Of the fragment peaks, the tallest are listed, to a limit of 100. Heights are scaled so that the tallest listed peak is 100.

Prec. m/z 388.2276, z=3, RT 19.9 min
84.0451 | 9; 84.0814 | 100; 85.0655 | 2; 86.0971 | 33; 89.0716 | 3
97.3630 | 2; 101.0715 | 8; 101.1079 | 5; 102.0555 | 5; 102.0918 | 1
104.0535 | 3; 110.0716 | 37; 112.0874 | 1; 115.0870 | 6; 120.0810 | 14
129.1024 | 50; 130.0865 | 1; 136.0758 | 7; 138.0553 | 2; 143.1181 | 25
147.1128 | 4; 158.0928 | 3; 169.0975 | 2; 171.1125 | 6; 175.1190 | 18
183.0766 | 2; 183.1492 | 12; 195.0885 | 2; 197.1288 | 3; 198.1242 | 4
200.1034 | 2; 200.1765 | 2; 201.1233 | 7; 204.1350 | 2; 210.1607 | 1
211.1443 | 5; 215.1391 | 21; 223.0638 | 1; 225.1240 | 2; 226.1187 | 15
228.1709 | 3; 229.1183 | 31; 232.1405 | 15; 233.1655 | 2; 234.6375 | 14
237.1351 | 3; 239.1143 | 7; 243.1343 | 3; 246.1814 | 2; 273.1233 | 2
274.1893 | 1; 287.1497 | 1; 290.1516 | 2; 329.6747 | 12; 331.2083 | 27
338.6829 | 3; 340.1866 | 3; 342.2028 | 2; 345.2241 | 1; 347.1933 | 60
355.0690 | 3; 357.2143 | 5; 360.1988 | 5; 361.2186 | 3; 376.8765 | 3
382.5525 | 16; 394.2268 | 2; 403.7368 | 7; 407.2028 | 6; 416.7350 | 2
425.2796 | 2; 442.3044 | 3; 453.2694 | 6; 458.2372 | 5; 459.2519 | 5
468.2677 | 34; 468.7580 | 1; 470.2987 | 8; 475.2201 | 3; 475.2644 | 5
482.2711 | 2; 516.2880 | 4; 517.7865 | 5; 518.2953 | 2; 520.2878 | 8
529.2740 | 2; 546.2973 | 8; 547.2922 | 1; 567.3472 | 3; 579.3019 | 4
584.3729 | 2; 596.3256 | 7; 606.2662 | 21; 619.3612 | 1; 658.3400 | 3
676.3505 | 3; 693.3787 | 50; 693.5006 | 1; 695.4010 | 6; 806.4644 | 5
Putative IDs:
- KVEIPQHVGR, 99%
Modifications: none
Formula: C51H87N17O14
Monoisotopic mass: 1161.6618 Da
Precursor mass error: -0.7 ppm
Intensity explained: 69%
Bond coverage: 9 of 9
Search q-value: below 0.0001
Protein's organism: Paracoccus denitrificans
Precursor neutral mass: 1161.661 Da
Identified fragments: 175.1190 (y1), 232.1405 (y2), 331.2083 (y3), 468.2677 (y4), 234.6375 (y4^2), 596.3256 (y5), 693.3787 (y6), 347.1933 (y6^2), 806.4644 (y7), 403.7368 (y7^2), 517.7865 (y9^2), 228.1709 (b2), 357.2143 (b3), 470.2987 (b4), 567.3472 (b5), 695.4010 (b6), 416.7350 (b7^2), 158.0928 (y1-17), 579.3019 (y5-17), 290.1516 (y5-17^2), 676.3505 (y6-17), 338.6829 (y6-17^2), 459.2519 (y8-18^2), 210.1607 (b2-18), 211.1443 (b2-17), 340.1866 (b3-17), 453.2694 (b4-17), 101.1079 (a1), 200.1765 (a2), 442.3044 (a4), 382.5525 (precursor-17^3), 198.1242 (internal-PQ-28), 201.1233 (internal-VE-28), 215.1391 (internal-EI-28), 225.1240 (internal-EI-18), 226.1187 (internal-PQ), 229.1183 (internal-VE), 237.1351 (internal-HV), 243.1343 (internal-EI), 342.2028 (internal-VEI), 84.0451 (immonium E-18), 84.0814 (immonium K-17), 86.0971 (immonium L/I), 101.0715 (immonium Q), 102.0555 (immonium E), 110.0716 (immonium H), 112.0874 (immonium R-17)

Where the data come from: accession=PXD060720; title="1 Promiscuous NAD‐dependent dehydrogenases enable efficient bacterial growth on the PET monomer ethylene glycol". Sample source (organism): Paracoccus denitrificans SD1. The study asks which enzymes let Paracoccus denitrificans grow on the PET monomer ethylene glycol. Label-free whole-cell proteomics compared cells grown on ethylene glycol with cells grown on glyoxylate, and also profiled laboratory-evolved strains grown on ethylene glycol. Sample conditions: material: cells. Proteolysis was carried out with trypsin. Note that the data were acquired on Orbitrap Exploris 480 with HCD fragmentation.